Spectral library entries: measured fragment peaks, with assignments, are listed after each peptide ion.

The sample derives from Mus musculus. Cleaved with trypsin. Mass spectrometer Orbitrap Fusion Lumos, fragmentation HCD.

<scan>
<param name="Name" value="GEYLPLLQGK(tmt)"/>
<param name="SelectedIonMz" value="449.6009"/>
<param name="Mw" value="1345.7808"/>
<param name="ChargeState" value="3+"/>
<mz_array>124.039 136.076 141.066 155.082 157.126 159.076 169.061 178.200 178.207 183.149 187.071 199.180 211.144 217.152 227.139 230.170 242.150 249.160 255.134 268.166 272.176 272.668 277.155 284.124 293.113 300.156 304.129 305.113 324.228 332.124 341.255 350.135 369.213 374.208 376.276 397.208 417.213 418.197 419.194 432.294 433.297 435.224 442.792 447.188 452.286 459.297 463.219 487.291 514.266 531.282 532.277 542.261 543.345 544.329 560.271 561.355 639.402 645.360 657.413 673.355 674.439 770.497 787.523 884.575</mz_array>
<intensity_array>56 646 201 18 21 204 23 56 20 446 139 28 391 42 31 169 33 97 89 29 139 35 51 73 20 21 15 31 88 19 18 196 18 28 255 56 18 115 33 18 1000 30 16 58 19 15 40 16 19 20 72 19 57 376 57 560 55 45 27 18 274 18 79 49</intensity_array>
<annotation>"" "imm. Y" "" "" "" "a2" "b2-H2O" "" "" "int LP-CO" "b2" "" "int LP" "y2++" "" "whole tag" "int LQ" "int YL-CO" "" "" "" "y3-NH3++" "int YL" "" "int EY" "" "" "" "int LPL" "b3-H2O" "" "b3" "" "int YLP" "y1" "" "" "" "" "" "y2" "a4" "y6++" "" "int PLLQ" "" "b4" "int YLPL" "" "" "a5" "b5-H2O" "y3-H2O" "y3-NH3" "b5" "y3" "" "a6" "y4-NH3" "b6" "y4" "y5-NH3" "y5" "y6"</annotation>
</scan>
Estimated confidence: 99%

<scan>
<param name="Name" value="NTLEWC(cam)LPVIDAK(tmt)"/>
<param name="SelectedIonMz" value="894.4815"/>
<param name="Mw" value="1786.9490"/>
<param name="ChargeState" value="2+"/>
<mz_array>133.043 143.081 159.092 169.133 171.076 178.202 187.144 188.103 197.128 198.087 204.113 215.139 216.098 230.170 243.134 246.127 256.108 274.122 283.176 284.160 293.161 298.119 301.187 310.212 311.171 312.155 316.129 319.122 328.150 329.182 344.182 347.117 369.192 376.276 385.150 398.203 425.240 429.214 440.214 441.198 447.313 458.149 458.224 470.242 476.160 493.276 562.340 589.244 599.282 627.278 644.303 675.423 757.391 774.492 804.334 853.534 870.542 871.544 905.423 984.628 1127.631 1144.658 1330.737 1459.780</mz_array>
<intensity_array>19 14 66 42 20 69 22 61 54 66 14 32 157 124 51 30 24 20 30 29 16 28 27 24 90 32 24 20 14 71 25 55 17 167 18 15 40 22 38 33 521 35 89 15 29 15 243 14 14 15 30 209 15 53 27 33 18 1000 15 183 14 134 78 25</intensity_array>
<annotation>"imm. C(cam)" "" "imm. W" "int PV-CO" "" "" "int TL-CO" "a2" "int PV" "b2-H2O" "" "int TL" "b2" "whole tag" "int LE" "int C(cam)L-CO" "" "int C(cam)L" "" "" "" "int EW-H2O" "a3" "int LPV" "b3-H2O" "b3-NH3" "int EW" "int WC(cam)-CO" "" "b3" "int TLE" "int WC(cam)" "" "y1" "" "" "int PVID" "int LEW" "b4-H2O" "b4-NH3" "y2" "int EWC(cam)-H2O" "b4" "int C(cam)LPV" "int EWC(cam)" "" "y3" "int LEWC(cam)" "" "b5-NH3" "b5" "y4" "" "y5" "b6" "y6-H2O" "" "y6" "" "y7" "y8-NH3" "y8" "y9" "y10"</annotation>
</scan>
Estimated confidence: 99%

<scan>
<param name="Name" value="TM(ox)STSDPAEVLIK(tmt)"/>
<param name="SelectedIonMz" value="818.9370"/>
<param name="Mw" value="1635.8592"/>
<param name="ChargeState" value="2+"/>
<mz_array>124.039 141.102 150.055 151.063 157.097 167.081 168.065 169.097 171.076 178.203 185.092 189.087 213.087 214.053 230.170 231.080 235.074 249.090 254.113 258.108 270.145 272.124 298.140 300.101 318.112 336.122 355.125 369.213 373.135 376.150 376.276 391.146 397.208 401.149 413.167 419.159 482.297 489.360 500.199 506.191 510.292 512.235 538.180 557.220 599.267 602.444 603.208 621.218 623.376 639.229 688.278 701.512 712.351 750.399 812.543 830.554 901.591 906.489 980.633 998.643 1113.671 1200.701 1301.749 1388.781</mz_array>
<intensity_array>35 32 99 138 94 25 52 60 40 72 76 41 55 293 188 23 38 338 36 24 27 74 235 30 101 104 44 61 36 41 641 34 156 26 30 77 34 521 32 23 114 34 23 41 28 586 40 38 23 27 23 384 25 29 59 235 132 31 40 1000 122 95 41 95</intensity_array>
<annotation>"" "int PA-CO" "" "" "" "" "" "int PA" "int ST-H2O" "" "b2-CH4SO" "int ST" "int DP" "" "whole tag" "b2-H2O" "int M(ox)S" "b2" "" "" "" "b3-CH4SO" "int PAE" "" "b3-H2O" "b3" "" "" "" "" "y1" "int STSD" "int PAEV" "" "int DPAE" "b4-H2O" "" "y2" "" "b5-H2O" "int PAEVL" "" "" "" "" "y3" "" "b6-H2O" "int PAEVLI" "b6" "" "y4" "" "" "y5-H2O" "y5" "y6" "" "y7-H2O" "y7" "y8" "y9" "y10" "y11"</annotation>
</scan>
Estimated confidence: 99%

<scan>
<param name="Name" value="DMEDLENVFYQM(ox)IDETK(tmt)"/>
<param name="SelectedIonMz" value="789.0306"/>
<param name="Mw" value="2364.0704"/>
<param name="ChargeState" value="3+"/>
<mz_array>120.081 136.076 154.123 171.076 171.149 178.199 178.206 181.097 186.124 195.076 201.123 214.118 219.080 226.082 229.118 230.170 233.132 243.134 244.093 245.077 245.181 246.127 247.075 259.075 263.192 276.102 283.144 292.129 297.155 340.151 343.161 344.145 357.177 358.161 361.187 376.117 376.276 439.164 439.198 473.134 477.324 491.145 514.285 546.283 571.273 588.355 604.228 606.366 649.371 703.382 721.393 733.271 734.439 834.477 892.451 902.530 917.515 946.382 981.512 1028.548 1045.574 1208.636 1209.638 1355.703</mz_array>
<intensity_array>165 290 49 320 101 227 174 55 61 80 95 49 538 54 76 308 92 58 93 115 87 54 220 93 1000 71 91 146 43 55 51 47 61 77 50 129 482 50 73 45 538 169 51 64 47 157 71 523 52 99 947 52 43 380 100 51 196 96 92 139 71 88 107 89</intensity_array>
<annotation>"imm. F" "imm. Y" "" "" "" "" "" "" "int NV-CO" "" "int DL-CO" "int NV" "a2" "int EN-H2O" "int DL" "whole tag" "" "int LE" "int EN" "int ED" "" "" "b2" "" "" "int QM(ox)" "" "int YQ" "" "int EDL-H2O" "int ENV" "" "int LEN" "int EDL" "int NVF" "b3" "y1" "int YQM(ox)" "int FYQ" "b4-H2O" "y2" "b4" "" "y7-H2O++" "" "y3-H2O" "b5" "y3" "" "y4-H2O" "y4" "b6" "" "y5" "" "" "y6-CH4SO" "b8" "y6" "" "y7-CH4SO" "y8-CH4SO" "y8-CH4SO isotope" "y9-CH4SO"</annotation>
</scan>
Estimated confidence: 99%